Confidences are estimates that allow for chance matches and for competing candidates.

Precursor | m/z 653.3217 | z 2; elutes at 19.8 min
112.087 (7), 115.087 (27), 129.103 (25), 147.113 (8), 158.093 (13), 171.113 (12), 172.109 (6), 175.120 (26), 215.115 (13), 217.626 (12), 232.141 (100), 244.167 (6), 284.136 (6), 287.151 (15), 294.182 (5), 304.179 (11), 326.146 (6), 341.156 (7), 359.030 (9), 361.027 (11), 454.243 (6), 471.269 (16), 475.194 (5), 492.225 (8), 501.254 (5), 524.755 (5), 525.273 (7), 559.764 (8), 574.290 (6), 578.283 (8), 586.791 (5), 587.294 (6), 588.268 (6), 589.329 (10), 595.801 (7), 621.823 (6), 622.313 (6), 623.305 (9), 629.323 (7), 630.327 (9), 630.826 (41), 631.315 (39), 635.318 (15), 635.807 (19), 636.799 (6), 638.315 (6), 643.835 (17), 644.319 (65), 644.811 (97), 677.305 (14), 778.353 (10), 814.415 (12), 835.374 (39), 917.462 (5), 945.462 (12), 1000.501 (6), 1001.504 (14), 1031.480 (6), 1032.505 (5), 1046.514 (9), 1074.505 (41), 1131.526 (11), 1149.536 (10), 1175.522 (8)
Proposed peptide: LGSGRGTGQMEGR
Match confidence: near certain
Molecular formula: C50H88N20O19S
Precursor error: +2.5 ppm
Share of listed intensity explained: 56%
Bond coverage: 9 of 12
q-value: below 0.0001
Source protein: Ras GTPase-activating protein-binding protein 2 (G3bp2, P97379)
Location: 464-476
Labelled peaks:
- 232.141: y2
- 644.811: p-17(2+)
- 644.319: p-18(2+)
- 1074.505: b11
- 835.374: y8
- 175.120: y1
- 471.269: b5
- 677.305: y6
- 158.093: y1-17
- 215.115: y2-17
- 814.415: b9
- 945.462: b10
- 171.113: b2
- 1131.526: b12
- 778.353: y7
- 1046.514: a11
- 492.225: y4
- 1175.522: y12-17
- 112.087: Imm-R-17
- 588.268: y12-17(2+)
- 454.243: b5-17
- 1031.480: y10-17
- 917.462: a10
- 475.194: y4-17
- 524.755: y10(2+)

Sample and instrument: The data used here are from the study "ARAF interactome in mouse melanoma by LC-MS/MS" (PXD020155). Derived from Mus musculus. Experimental condition: strain: NRAS-mutated mouse melanoma cells; material: cultured melanoma cells; medium: HAM F-12 with 10% fetal bovine serum; extract: anti-ARAF immunoprecipitation, on-bead tryptic digest. Proteins were cut into peptides with trypsin. Precursors were fragmented using HCD; instrument: Q Exactive HF-X.